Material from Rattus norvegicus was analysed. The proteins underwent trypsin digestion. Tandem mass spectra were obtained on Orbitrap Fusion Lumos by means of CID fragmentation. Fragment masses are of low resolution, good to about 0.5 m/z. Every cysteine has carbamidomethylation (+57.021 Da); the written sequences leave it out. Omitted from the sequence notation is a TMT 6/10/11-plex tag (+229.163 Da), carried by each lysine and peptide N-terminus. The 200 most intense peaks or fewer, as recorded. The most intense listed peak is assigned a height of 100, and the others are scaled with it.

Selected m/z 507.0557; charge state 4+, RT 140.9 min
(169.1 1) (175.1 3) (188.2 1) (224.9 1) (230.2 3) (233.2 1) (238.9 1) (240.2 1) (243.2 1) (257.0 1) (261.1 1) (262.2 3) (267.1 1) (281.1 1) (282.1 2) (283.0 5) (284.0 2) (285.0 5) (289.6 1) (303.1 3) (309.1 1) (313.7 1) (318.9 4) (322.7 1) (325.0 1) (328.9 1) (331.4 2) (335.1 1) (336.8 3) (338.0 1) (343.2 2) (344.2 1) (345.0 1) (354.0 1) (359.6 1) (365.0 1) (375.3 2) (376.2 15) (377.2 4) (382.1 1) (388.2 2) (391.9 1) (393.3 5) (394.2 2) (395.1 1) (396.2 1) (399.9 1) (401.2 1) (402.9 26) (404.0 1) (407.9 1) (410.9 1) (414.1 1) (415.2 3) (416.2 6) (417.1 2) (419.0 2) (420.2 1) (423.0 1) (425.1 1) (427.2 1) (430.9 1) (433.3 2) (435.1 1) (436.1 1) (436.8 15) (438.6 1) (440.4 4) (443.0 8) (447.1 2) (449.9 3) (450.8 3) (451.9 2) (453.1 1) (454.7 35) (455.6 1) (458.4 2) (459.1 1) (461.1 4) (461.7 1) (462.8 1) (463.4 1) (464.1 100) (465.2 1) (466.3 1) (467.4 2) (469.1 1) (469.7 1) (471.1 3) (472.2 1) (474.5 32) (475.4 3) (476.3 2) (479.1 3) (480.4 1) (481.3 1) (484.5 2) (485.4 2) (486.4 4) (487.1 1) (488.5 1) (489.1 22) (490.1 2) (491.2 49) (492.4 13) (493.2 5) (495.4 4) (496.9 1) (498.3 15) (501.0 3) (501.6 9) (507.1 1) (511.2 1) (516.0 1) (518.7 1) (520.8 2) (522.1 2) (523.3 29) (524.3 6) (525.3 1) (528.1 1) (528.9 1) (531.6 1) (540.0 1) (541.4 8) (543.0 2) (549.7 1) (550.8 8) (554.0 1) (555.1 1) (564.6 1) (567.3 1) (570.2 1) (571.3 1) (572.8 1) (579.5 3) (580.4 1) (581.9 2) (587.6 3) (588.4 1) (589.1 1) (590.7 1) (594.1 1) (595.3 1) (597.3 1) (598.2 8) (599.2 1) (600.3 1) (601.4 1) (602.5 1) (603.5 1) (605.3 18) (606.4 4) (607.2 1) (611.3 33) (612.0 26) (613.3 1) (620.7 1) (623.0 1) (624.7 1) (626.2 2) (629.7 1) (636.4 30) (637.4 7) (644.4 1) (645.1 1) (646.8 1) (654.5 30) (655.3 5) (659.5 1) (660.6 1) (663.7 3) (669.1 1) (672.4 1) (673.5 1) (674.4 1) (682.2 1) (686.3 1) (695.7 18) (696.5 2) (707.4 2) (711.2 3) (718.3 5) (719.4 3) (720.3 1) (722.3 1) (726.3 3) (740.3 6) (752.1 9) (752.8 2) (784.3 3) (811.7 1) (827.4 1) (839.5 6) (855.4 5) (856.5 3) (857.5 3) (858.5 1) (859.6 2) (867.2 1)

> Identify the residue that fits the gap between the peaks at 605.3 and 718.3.
With a residue mass of 113.1, leucine or isoleucine (L/I) matches the gap of 113.0.

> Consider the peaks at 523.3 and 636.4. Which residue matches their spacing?
The match is leucine or isoleucine (L/I): gap 113.1, residue mass 113.1.

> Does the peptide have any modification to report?
Yes, list oxidation on M1.

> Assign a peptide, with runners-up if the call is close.
M[Oxidation]VELPLRHPALFK
How sure: confident

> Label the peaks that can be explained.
{"464.1": "b10^3", "611.3": "b8^2", "474.5": "y10^3", "654.5": "y9^2", "636.4": "y3", "523.3": "y2", "402.9": "y5^2", "605.3": "b3", "695.7": "b10^2", "436.8": "y9^3", "376.2": "y1", "501.6": "b11^3", "752.1": "b11^2", "637.4": "y3 13C", "524.3": "y2 13C", "718.3": "b4", "606.4": "b3 13C", "719.4": "b4 13C"}